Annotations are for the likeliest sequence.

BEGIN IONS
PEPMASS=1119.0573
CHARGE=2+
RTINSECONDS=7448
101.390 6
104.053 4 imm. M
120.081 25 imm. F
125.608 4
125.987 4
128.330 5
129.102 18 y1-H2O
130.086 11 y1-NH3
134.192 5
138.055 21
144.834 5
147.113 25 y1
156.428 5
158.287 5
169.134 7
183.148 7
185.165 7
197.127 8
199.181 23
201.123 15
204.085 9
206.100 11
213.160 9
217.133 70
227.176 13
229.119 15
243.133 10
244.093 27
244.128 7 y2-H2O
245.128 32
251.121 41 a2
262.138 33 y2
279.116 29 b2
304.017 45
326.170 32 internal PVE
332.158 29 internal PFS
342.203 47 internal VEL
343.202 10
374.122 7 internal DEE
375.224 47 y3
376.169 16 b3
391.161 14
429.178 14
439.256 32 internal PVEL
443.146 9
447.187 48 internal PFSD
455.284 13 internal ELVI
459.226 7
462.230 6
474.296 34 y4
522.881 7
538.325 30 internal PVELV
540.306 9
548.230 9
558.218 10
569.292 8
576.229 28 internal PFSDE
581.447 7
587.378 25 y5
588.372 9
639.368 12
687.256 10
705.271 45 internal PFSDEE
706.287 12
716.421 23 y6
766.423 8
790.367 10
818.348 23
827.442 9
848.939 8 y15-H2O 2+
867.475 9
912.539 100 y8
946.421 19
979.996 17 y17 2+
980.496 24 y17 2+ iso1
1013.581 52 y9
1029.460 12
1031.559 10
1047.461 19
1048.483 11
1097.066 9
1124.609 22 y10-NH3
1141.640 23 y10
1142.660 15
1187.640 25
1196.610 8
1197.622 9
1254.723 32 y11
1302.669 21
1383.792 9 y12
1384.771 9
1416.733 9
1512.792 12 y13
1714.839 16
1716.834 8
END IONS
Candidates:
1) MFPFSDEELQTPVELVIDK, firm, 99%
Mods: none
Chemical formula: C102H157N21O33S
Monoisotopic mass: 2236.0973 Da
Precursor mass error: +1.2 ppm
Explained intensity: 55%
Cleavages seen: 14 of 18
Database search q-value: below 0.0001
Protein: NifU-like protein (HCBAA847_1062, A0AAI8MM85)
Residues: 1-19
Measured neutral mass: 2236.100 Da
Order taken from the database: M1-F2, F4-D6, P12-V13

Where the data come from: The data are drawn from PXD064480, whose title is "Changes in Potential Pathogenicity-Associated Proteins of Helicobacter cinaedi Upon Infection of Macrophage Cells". Organism: Helicobacter cinaedi CCUG 18818 = ATCC BAA-847. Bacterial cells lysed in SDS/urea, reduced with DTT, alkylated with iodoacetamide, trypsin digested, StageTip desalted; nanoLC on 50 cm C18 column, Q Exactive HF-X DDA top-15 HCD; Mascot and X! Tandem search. The proteins had been digested by trypsin.